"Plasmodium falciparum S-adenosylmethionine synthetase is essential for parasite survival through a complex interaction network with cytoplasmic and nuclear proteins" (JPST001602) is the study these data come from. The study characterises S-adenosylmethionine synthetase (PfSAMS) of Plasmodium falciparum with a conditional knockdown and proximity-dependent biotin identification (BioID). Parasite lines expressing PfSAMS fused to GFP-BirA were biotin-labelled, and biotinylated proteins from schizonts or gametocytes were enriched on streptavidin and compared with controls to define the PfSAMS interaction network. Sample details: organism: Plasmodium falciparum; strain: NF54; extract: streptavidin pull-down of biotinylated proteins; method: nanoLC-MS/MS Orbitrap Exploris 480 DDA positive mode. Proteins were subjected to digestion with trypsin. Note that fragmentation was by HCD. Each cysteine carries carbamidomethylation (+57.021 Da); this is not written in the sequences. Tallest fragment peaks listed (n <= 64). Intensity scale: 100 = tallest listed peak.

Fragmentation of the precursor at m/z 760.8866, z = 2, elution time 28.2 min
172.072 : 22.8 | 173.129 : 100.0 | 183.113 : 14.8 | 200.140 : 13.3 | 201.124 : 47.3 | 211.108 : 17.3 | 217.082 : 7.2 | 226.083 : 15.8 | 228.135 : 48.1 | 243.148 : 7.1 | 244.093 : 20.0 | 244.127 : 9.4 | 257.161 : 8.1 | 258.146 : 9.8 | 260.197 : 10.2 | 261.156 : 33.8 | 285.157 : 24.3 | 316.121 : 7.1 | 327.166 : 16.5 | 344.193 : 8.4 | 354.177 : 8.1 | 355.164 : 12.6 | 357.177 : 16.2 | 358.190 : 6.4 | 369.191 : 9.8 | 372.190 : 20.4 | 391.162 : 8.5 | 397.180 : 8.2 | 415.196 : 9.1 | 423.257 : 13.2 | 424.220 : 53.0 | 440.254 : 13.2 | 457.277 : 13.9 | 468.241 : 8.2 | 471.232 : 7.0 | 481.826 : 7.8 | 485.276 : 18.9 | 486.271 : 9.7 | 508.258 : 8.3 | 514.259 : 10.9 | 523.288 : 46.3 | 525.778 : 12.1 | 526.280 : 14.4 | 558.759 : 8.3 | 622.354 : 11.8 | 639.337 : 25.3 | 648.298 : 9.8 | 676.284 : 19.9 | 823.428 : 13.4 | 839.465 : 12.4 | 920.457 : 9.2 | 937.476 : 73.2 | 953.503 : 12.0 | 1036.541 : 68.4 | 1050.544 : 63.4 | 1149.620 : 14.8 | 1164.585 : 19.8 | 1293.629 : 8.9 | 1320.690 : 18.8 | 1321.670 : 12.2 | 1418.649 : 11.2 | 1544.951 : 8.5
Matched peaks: y2 +IK at 260.197; y3 +Y at 423.257; y5 +SE at 639.337; y7 +SI at 839.465; y8 +N at 953.503; y9 +P at 1050.544; y9++ at 525.778; y10 +N at 1164.585; y11 +E at 1293.629; b2 +LN at 228.135; b3 +E at 357.177; y8-H2O++ at 468.241; b2-NH3 at 211.108; a2 at 200.140; y9++ M+1 at 526.280
Top candidate: LNENPNSISEYIK
Reliability: 99%
PTMs: none; Calculated mass: 1519.7518 Da; Mass error: +4.5 ppm; Residues whose order the peaks leave open: L1-N2, S7-I8, S9-E10, I12-K13
Another precursor seems to contribute: SLGNLVNNSVVYNK [z=2] - b2 at 201.124; b3 at 258.146; y2 at 261.156; b4 at 372.190; y3 at 424.220; b5 at 485.276; y4 at 523.288; y5 at 622.354; y7 at 823.428; y8 at 937.476; y9 at 1036.541; y10 at 1149.620; y12 at 1320.690